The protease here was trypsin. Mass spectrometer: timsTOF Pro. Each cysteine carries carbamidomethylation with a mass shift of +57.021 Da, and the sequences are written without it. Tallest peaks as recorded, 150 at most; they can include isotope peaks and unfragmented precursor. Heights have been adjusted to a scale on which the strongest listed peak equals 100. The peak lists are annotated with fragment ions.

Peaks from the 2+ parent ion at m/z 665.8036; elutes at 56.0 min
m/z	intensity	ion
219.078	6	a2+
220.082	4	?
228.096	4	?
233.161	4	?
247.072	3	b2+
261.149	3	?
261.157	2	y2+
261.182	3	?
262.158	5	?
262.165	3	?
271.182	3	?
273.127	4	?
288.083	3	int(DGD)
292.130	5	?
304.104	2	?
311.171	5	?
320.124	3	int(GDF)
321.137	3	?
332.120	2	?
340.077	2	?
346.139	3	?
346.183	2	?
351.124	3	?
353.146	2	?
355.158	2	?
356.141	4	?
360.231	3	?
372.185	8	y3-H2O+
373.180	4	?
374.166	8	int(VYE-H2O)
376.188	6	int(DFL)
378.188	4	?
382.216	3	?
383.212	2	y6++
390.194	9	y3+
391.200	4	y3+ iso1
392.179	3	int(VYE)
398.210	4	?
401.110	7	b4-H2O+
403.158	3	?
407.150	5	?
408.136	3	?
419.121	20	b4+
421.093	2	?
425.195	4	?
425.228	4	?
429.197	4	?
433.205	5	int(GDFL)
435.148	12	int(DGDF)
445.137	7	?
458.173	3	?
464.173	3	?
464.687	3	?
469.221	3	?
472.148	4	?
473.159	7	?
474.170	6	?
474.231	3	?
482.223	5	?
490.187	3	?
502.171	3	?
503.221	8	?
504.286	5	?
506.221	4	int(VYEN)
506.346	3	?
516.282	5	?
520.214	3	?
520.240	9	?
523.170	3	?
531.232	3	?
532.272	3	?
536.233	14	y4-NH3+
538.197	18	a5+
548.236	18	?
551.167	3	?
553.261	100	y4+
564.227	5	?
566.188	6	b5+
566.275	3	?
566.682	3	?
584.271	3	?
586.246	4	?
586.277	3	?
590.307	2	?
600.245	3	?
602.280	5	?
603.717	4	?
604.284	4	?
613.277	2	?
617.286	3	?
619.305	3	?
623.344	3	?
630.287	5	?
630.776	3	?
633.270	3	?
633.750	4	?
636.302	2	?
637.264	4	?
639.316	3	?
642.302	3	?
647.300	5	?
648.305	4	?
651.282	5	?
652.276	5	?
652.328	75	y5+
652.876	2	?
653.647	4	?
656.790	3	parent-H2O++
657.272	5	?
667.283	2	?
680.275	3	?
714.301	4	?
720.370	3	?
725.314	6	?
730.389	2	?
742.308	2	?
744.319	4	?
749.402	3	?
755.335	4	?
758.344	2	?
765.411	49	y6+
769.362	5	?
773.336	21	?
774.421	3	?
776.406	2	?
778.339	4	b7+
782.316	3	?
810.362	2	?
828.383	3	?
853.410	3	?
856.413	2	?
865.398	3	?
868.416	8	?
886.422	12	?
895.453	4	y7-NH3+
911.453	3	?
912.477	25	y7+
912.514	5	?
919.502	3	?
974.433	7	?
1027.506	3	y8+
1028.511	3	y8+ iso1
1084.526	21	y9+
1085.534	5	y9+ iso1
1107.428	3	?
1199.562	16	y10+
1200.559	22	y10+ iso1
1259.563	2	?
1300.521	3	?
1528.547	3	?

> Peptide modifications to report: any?
None.

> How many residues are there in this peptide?
Number of residues: 11.

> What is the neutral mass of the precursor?
1329.593 Da = 2 × (m/z − 1.00728).

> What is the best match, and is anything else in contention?
1. MDGDFLVYENK: 99%